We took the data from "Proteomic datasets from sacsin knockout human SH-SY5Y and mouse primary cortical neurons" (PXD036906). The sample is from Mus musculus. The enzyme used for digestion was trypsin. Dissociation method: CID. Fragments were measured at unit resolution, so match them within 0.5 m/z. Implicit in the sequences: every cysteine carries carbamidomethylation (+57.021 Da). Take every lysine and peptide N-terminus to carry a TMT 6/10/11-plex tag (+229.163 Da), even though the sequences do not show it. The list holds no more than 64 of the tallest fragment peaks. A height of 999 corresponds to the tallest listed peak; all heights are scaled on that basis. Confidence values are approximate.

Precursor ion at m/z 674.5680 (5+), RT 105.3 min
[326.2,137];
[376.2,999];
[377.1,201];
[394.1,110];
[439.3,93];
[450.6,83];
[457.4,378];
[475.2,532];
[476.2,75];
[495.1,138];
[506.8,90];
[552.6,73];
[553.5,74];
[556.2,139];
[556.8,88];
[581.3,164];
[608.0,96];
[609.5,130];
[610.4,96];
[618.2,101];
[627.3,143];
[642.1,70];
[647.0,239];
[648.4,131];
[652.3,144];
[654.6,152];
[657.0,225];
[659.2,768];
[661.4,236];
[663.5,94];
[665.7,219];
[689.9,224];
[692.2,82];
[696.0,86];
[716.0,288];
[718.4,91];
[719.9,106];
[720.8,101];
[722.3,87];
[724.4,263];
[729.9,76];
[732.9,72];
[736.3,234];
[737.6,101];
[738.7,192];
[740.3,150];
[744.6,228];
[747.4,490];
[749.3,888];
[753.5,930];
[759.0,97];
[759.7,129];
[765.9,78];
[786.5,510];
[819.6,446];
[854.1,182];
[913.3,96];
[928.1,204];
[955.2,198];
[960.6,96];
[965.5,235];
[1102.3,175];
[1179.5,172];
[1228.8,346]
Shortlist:
- YYALCGFGGVLSCGLTHTAVVPLDLVK: 90%
Mods: only the fixed ones
Elemental formula: C149[13C]8H248N34[15N]2O41S2
Bonds covered: 8 of 26
Neutral mass: 3367.804 Da
Peak assignments: 376.2 [y(1)+]; 377.1 [y(1)+ M+1]; 457.4 [y(2)-H2O+ or y(6)++]; 475.2 [y(2)+]; 476.2 [y(2)+ M+1]; 556.2 [b(2)+]; 618.2 [y(15)+++]; 627.3 [b(3)+]; 740.3 [b(4)+]; 1179.5 [b(20)++]; 1228.8 [b(21)++]